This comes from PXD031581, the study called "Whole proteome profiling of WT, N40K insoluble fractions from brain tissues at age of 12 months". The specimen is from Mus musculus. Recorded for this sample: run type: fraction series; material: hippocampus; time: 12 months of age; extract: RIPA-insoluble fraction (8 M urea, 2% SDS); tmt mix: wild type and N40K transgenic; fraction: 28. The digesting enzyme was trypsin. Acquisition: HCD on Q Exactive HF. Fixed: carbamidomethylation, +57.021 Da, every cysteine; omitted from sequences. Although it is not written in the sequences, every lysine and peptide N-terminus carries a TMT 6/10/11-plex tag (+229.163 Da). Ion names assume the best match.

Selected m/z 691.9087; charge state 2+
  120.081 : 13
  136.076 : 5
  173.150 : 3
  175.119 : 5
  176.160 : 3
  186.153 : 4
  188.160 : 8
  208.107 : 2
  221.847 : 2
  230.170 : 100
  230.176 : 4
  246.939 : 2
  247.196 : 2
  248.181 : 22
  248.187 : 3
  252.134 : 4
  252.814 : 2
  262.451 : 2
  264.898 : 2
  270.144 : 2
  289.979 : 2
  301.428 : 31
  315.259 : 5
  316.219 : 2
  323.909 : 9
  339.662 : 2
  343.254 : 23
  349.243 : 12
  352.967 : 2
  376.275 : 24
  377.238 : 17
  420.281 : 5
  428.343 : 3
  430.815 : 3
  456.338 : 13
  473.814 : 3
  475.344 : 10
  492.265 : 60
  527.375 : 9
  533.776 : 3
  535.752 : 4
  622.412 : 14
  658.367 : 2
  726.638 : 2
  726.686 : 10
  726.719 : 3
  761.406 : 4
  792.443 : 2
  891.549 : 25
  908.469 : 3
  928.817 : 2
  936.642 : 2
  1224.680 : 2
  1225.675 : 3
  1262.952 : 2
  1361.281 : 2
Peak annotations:
376.275 → y1
475.344 → y2
622.412 → y3
891.549 → y6
377.238 → b1
492.265 → b2
761.406 → b5
908.469 → b6
349.243 → a1
252.134 → int(PTA-H2O)
270.144 → int(PTA)
120.081 → imm F
230.170 → cleaved tag
Peptide call: FDPTAFVK
Conf.: fairly confident
Modified residues: only the fixed ones
Elemental formula: C61[13C]8H105N11[15N]2O16
Calculated monoisotopic mass: 1381.8011 Da
Precursor mass error: +1.2 ppm
Cleavages seen: 5 of 7
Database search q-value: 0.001
Residues whose order the peaks leave open: P3-A5